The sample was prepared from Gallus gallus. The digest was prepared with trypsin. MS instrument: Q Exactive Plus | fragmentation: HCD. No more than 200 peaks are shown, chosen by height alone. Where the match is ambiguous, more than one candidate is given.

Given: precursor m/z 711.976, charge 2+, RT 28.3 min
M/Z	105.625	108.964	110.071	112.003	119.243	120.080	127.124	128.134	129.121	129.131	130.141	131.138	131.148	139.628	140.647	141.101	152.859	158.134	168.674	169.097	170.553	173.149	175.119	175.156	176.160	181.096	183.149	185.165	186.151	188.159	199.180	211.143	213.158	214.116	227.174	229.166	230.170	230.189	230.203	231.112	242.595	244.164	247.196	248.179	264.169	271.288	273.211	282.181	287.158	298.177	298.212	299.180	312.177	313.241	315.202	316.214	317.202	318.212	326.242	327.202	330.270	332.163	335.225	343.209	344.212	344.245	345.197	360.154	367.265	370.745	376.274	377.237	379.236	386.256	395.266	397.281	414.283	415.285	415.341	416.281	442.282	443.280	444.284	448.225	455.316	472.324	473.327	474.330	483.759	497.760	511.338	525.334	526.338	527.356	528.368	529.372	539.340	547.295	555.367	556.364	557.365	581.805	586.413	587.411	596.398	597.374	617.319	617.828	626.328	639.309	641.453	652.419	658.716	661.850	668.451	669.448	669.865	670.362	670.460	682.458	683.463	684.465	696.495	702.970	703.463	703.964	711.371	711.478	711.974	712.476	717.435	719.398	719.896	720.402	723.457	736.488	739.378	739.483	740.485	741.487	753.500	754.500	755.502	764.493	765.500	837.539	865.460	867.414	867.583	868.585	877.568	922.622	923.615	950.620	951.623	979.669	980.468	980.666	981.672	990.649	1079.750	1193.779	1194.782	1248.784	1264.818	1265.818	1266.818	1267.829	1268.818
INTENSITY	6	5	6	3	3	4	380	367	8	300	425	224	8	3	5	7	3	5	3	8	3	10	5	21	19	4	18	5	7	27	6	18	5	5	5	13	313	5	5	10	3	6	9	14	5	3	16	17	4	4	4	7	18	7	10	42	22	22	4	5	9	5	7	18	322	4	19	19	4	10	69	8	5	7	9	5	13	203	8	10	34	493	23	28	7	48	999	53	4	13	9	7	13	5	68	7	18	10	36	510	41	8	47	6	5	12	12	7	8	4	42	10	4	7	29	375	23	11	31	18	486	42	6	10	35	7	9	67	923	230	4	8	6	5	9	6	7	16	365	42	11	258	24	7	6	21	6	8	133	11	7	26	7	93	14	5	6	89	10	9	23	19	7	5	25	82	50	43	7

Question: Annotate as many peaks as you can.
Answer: 127.124 = tag reporter; 128.134 = tag reporter; 129.131 = tag reporter; 130.141 = tag reporter; 131.138 = tag reporter; 131.148 = tag reporter; 141.101 = int AP-CO; 169.097 = int AP; 183.149 = int PL-CO; 185.165 = int VI-CO; 199.180 = int II-CO; 211.143 = int PL; 213.158 = int VI; 227.174 = int II; 230.170 = whole tag; 282.181 = int IAP; 298.212 = int IIA; 316.214 = a1; 326.242 = int VII; 344.212 = b1; 376.274 = y1; 379.236 = int APLP; 395.266 = int IIAP; 397.281 = int VIIA; 415.285 = a2; 443.280 = b2; 444.284 = b2 isotope; 455.316 = y2-H2O; 473.327 = y2; 474.330 = y2 isotope; 528.368 = a3; 529.372 = a3 isotope; 539.340 = b3-NH3; 556.364 = b3; 557.365 = b3 isotope; 586.413 = y3; 587.411 = y3 isotope; 641.453 = a4; 652.419 = b4-NH3; 669.448 = b4; 683.463 = y4; 684.465 = y4 isotope; 702.970 = parent-H2O 2+; 703.463 = parent-NH3 2+; 703.964 = parent-NH3 2+ isotope; 711.974 = parent 2+; 712.476 = parent 2+ isotope; 723.457 = b5-NH3; 740.485 = b5; 741.487 = b5 isotope; 754.500 = y5; 755.502 = y5 isotope; 837.539 = b6; 867.583 = y6; 868.585 = y6 isotope; 922.622 = a7; 950.620 = b7; 951.623 = b7 isotope; 980.666 = y7; 981.672 = y7 isotope

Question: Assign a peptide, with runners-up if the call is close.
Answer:
- (tmt)-NVIIAPLPK(tmt) 0.99

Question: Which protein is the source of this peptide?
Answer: Protein-glutamine gamma-glutamyltransferase 2 (TGM2, Q01841), residues 681 to 689; the same sequence is also encoded elsewhere (other genes: 1).